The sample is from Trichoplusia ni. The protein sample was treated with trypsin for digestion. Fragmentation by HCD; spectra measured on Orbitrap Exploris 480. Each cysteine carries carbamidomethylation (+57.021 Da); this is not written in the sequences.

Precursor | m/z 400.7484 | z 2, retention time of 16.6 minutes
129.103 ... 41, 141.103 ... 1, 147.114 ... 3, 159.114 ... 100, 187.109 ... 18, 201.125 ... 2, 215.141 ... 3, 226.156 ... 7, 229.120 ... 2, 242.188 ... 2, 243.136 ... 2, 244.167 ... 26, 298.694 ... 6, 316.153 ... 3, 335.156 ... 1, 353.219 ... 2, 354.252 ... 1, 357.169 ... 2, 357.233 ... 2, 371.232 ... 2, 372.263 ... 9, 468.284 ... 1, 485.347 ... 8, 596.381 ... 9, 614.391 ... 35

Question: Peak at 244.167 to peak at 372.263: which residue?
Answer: The separation is 128.096, consistent with lysine (K) at residue mass 128.095.

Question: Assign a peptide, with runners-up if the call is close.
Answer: SVEIKPK
Probability: 0.99
Alternative assignments: nothing close

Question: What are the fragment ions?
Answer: 147.114 = y1; 244.167 = y2; 372.263 = y3; 485.347 = y4; 614.391 = y5; 357.233 = y6(2+); 187.109 = b2; 316.153 = b3; 129.103 = y1-H2O; 226.156 = y2-H2O; 354.252 = y3-H2O; 596.381 = y5-H2O; 298.694 = y5-H2O(2+); 159.114 = a2; 201.125 = int VE-CO; 215.141 = int EI-CO; 229.120 = int VE; 242.188 = int IK; 243.136 = int EI; 353.219 = int EIK-H2O; 371.232 = int EIK; 468.284 = int EIKP

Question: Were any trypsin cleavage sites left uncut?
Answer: No missed cleavages.

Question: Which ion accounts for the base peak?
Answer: m/z 159.114: a2, the first 2 residues (SV), charge 1+, minus CO.